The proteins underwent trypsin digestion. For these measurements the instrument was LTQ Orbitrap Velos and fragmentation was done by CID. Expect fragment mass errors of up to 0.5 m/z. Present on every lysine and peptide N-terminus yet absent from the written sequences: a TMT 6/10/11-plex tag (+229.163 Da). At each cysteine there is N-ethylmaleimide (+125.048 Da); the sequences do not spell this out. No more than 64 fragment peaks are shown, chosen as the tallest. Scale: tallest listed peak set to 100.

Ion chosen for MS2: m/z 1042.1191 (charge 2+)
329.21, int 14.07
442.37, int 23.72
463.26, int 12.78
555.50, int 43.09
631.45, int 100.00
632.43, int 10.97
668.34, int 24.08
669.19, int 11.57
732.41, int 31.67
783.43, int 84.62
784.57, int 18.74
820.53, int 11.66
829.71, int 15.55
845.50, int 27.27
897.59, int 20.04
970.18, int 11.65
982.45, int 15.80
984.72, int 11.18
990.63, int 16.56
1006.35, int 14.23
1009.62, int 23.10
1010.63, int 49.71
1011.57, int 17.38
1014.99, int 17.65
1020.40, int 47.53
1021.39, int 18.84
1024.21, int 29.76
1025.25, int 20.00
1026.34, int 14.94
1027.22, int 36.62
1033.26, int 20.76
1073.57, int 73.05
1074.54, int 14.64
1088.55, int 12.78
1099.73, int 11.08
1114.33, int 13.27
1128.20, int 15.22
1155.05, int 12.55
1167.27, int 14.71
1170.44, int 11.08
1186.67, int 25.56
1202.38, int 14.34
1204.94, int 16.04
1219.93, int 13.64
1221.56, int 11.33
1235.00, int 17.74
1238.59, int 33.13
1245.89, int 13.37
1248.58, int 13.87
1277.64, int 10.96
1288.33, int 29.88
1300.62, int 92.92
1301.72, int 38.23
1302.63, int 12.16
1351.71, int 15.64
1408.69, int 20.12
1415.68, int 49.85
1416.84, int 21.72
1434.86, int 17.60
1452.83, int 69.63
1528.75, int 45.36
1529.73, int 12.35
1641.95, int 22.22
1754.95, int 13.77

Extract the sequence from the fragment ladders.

From precursor m/z 1042.1191 and charge 2+, the neutral mass comes to 2082.224 Da.

The y ladder begins at 19.018 (water plus a proton) and is read from the C-terminus:
y2 463.26: +444.24 = a gap, perhaps K(+229.16) + S
y4 631.45: +168.19 = a gap, perhaps A + P
y5 732.41: +100.96 = T
y6 845.50: +113.09 = L/I
y7 1073.57: +228.07 = C(+125.05)
y8 1186.67: +113.10 = L/I
y9 1300.62: +113.95 = N
y10 1415.68: +115.06 = D
y11 1528.75: +113.07 = L/I
y12 1641.95: +113.20 = L/I
y13 1754.95: +113.00 = L/I
Final y -> MH+: 328.28 = V with the terminal +229.16

Stepping through the b ions from the N-terminus, beginning from a proton (1.007):
b1 329.21: +328.20 = V with the terminal +229.16
b2 442.37: +113.16 = L/I
b3 555.50: +113.13 = L/I
b4 668.34: +112.84 = L/I
b5 783.43: +115.09 = D
b6 897.59: +114.16 = N
b7 1010.63: +113.04 = L/I
b8 1238.59: +227.96 = C(+125.05)
b9 1351.71: +113.12 = L/I
b10 1452.83: +101.12 = T

The steps fix VLLLDNLCLT{168.19}{444.24}, where a mass stands for residues that they leave open. L is written for L/I.

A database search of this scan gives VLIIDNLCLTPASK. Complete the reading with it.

168.19 = PA (calculated 168.090)
444.24 = SK[TMT6plex] (calculated 444.290)
The peptide's calculated mass is 2082.216 Da.

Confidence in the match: 0.99
Fragment ions: 631.45 = y4, 1300.62 = y9, 783.43 = b5, 1073.57 = y7, 1452.83 = b10, 1415.68 = y10, 1010.63 = b7, 1528.75 = y11, 555.50 = b3, 1301.72 = y9 M+1, 1238.59 = b8, 732.41 = y5, 845.50 = y6, 1186.67 = y8, 668.34 = b4, 442.37 = b2, 1641.95 = y12, 1416.84 = y10 M+1, 1033.26 = prec-H2O 2+, 897.59 = b6, 784.57 = b5 M+1, 1434.86 = b10-H2O, 1011.57 = b7 M+1, 1351.71 = b9, 1074.54 = y7 M+1, 329.21 = b1, 1754.95 = y13, 463.26 = y2, 1529.73 = y11 M+1, 669.19 = b4 M+1, 1221.56 = b8-NH3, 632.43 = y4 M+1